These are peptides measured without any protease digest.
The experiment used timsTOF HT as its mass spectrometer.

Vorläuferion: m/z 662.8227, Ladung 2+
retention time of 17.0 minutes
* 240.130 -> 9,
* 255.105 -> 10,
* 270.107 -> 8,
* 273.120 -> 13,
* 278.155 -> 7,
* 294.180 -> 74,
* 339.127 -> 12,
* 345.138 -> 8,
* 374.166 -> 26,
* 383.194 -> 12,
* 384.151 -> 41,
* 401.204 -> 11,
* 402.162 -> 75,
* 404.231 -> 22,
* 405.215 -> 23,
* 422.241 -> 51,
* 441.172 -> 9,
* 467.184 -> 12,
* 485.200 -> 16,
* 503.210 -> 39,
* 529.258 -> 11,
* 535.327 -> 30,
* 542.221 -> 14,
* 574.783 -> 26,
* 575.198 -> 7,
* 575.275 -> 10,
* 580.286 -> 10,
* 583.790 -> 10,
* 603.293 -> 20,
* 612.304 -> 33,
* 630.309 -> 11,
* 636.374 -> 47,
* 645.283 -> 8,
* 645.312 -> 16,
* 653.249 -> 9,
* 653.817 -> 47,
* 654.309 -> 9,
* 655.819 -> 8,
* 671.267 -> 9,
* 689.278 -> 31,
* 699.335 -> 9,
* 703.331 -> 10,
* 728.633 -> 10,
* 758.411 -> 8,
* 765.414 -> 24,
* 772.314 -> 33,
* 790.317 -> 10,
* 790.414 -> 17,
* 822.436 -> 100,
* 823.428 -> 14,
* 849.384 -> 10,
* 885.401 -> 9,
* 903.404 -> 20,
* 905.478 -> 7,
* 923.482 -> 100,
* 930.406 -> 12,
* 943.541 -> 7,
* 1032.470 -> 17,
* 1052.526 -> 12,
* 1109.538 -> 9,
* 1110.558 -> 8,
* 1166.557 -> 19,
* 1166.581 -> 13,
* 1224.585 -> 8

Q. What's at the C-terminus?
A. Phenylalanine, F.

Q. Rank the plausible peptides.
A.
1. TGGGETGETLQKF - 0.99

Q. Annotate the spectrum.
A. 822.436 [y7], 923.482 [y8], 402.162 [b5], 294.180 [y2], 422.241 [y3], 636.374 [y5], 653.817 [precursor-H2O++], 384.151 [b5-H2O], 503.210 [b6], 612.304 [y12++], 772.314 [b9-H2O], 689.278 [b8], 535.327 [y4], 374.166 [a5], 574.783 [y11-H2O++], 765.414 [y6], 405.215 [y3-NH3], 404.231 [y3-H2O], 903.404 [b10], 603.293 [y12-H2O++], 1166.557 [y11], 485.200 [b6-H2O], 542.221 [b7-H2O], 273.120 [b4], 1052.526 [y9], 401.204 [int(GETL)], 790.317 [b9], 255.105 [b4-H2O], 575.275 [y11-NH3++], 583.790 [y11++], 580.286 [b12++], 671.267 [b8-H2O], 885.401 [b10-H2O], 1109.538 [y10], 654.309 [precursor-NH3++], 345.138 [int(GGET)], 905.478 [y8-H2O]

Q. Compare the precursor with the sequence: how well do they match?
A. Since the calculated m/z is 662.8226, the error works out to +0.1 ppm.

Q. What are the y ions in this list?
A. y2, y3, y4, y5, y6, y7, y8, y9, y10, y11 and y12.

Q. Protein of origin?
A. Periostin (Postn, Q62009), residues 769 to 781.

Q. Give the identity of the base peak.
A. The peak at m/z 822.436 comes from y7, that is, the last 7 residues (GETLQKF), charge 1+.